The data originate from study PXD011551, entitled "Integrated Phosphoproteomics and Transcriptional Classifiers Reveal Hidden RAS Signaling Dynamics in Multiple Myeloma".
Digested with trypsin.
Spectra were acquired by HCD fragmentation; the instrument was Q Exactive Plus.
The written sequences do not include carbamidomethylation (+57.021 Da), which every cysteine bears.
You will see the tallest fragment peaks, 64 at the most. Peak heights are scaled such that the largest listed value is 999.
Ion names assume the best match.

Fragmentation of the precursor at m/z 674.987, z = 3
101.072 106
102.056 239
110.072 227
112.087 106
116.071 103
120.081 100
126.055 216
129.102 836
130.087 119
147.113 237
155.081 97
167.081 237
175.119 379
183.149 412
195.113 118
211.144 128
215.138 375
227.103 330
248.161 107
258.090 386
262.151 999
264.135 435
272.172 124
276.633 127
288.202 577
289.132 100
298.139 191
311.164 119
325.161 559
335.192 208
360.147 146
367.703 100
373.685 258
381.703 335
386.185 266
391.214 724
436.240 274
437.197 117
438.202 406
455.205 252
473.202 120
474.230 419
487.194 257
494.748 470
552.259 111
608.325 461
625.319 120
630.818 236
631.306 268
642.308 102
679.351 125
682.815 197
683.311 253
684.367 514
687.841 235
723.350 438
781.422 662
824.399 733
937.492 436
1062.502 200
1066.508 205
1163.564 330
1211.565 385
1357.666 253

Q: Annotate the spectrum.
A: 129.102 y1-H2O; 824.399 y8; 494.748 b9-H3PO4^2; 608.325 y6; 723.350 y7; 937.492 y9; 183.149 a2; 381.703 b7-H3PO4^2; 1163.564 y11; 436.240 y4; 386.185 int. PCK; 1357.666 y13; 102.056 imm(E); 147.113 y1; 630.818 y12^2; 335.192 y3; 211.144 b2; 679.351 y13^2; 130.087 y1-NH3; 248.161 y2; 116.071 y2-NH3^2

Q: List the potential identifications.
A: IPCKS(ph)PPPELTDTATSTK (99%)

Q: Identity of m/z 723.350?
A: The identity of the m/z 723.350 peak is y7: the last 7 residues (DTATSTK), charge 1+.

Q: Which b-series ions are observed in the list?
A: b2.

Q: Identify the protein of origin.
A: Proliferation marker protein Ki-67 (MKI67, P46013), residues 2584 to 2601.